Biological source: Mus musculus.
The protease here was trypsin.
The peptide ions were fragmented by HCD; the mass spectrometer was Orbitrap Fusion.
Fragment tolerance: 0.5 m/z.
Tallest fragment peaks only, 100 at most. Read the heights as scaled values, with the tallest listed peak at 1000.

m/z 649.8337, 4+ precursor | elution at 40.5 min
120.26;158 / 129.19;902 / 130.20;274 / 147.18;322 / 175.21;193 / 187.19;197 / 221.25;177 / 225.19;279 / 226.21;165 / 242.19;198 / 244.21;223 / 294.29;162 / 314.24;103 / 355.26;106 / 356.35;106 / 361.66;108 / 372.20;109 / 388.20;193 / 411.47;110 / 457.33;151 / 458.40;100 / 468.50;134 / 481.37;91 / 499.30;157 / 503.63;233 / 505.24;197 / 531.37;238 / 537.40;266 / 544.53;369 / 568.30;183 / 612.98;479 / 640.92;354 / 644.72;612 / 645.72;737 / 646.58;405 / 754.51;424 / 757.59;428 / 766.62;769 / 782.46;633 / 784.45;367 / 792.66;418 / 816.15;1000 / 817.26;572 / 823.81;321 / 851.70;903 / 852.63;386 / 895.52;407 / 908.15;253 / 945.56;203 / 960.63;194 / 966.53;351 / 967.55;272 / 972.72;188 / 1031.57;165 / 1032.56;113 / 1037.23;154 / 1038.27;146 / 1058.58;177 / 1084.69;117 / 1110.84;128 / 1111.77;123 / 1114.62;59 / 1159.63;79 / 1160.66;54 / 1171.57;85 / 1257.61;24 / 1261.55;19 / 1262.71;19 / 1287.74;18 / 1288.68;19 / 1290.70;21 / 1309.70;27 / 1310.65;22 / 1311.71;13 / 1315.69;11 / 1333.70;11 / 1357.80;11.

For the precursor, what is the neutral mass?
First m/z − 1.00728, then × 4: 2595.306 Da.

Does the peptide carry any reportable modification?
No modifications to list.

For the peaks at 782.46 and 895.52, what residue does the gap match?
The gap is 113.06, which matches leucine or isoleucine (L/I), residue mass 113.08.

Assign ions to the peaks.
147.18 y1 | 960.63 y8 | 1031.57 y9 | 1159.63 y10 | 1287.74 y11 | 644.72 y11++ | 468.50 y12+++ | 766.62 y13++ | 816.15 y14++ | 544.53 y14+++ | 851.70 y15++ | 568.30 y15+++ | 908.15 y16++ | 972.72 y17++ | 1037.23 y18++ | 1110.84 y19++ | 823.81 y21+++ | 782.46 b6 | 895.52 b7 | 966.53 b8 | 1309.70 b11 | 129.19 y1-H2O | 499.30 y4-NH3 | 388.20 y3 or y6++ | 645.72 precursor-H2O++++ | 120.26 imm(F) | 967.55 b8 isotope | 1032.56 y9 isotope | 1160.66 y10 isotope | 1310.65 b11 isotope

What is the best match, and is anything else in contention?
KTFFEELAVEDKQAGEEEKLQK [almost certain]

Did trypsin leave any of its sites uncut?
Cleavage did not occur after K1, K12 and K19; the total is 3.

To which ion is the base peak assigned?
m/z 816.15 is assigned as y14++, that is, the last 14 residues (VEDKQAGEEEKLQK), charge 2+.